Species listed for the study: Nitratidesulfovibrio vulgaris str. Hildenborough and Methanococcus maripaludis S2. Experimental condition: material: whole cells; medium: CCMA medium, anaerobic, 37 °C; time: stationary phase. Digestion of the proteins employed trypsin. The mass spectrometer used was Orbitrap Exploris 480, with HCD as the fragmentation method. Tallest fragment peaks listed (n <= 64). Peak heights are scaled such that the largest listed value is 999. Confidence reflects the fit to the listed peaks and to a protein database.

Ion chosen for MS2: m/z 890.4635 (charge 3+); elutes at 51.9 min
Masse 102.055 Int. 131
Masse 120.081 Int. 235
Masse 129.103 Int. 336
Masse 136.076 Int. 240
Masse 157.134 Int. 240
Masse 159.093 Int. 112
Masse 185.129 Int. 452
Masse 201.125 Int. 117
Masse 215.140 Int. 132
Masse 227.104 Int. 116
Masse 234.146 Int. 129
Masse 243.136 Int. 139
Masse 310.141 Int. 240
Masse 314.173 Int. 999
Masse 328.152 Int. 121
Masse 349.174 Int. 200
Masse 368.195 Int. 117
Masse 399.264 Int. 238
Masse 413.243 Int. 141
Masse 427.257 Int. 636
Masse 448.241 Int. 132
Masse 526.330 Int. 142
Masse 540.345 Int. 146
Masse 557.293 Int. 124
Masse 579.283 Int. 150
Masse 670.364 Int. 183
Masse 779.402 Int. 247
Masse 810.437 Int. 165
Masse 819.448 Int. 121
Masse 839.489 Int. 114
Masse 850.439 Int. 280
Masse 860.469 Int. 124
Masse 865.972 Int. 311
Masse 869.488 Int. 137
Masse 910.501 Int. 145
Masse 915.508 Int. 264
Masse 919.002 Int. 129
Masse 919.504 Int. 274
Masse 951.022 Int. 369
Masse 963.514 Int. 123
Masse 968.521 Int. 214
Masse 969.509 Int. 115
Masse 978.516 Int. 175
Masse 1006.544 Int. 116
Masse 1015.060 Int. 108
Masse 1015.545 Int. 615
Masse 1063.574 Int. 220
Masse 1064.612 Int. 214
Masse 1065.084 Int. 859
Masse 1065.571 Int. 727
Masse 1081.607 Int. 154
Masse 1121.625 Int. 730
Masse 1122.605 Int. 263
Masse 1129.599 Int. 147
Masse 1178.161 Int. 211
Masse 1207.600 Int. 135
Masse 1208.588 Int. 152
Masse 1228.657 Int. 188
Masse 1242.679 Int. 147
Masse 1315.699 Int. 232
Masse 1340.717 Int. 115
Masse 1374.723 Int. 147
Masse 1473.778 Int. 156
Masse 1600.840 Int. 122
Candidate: NGAGLMGLGVQAGDISFIEDLTHVVR (confidence 0.90)
Molecular formula: C116H189N33O37S
Theoretical neutral mass: 2668.3643 Da
Error: +1.6 ppm
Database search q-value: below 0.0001
Neutral mass: 2668.369 Da
Order not shown by the fragments: N1-M6, G7-L8, G9-A12, G13-I15, D20-R26
Fragment matches:
ion	m/z
imm(F)	120.081
y11	1315.699
y20^2	1063.574
y8	968.521
y10	1228.657
y18^2	978.516
y9	1081.607
imm(E)	102.055
y14	1600.840
y18-18^2	969.509
y7	839.489
Probable second peptide in the scan: ISATIVKHAMTADPVTVTPETAIDEIASLMVDSK (4+, m/z 889.47): b2 201.125, y2 234.146, y3 349.174, y4 448.241, y5 579.283, y7 779.402, y8 850.439, y11 1207.600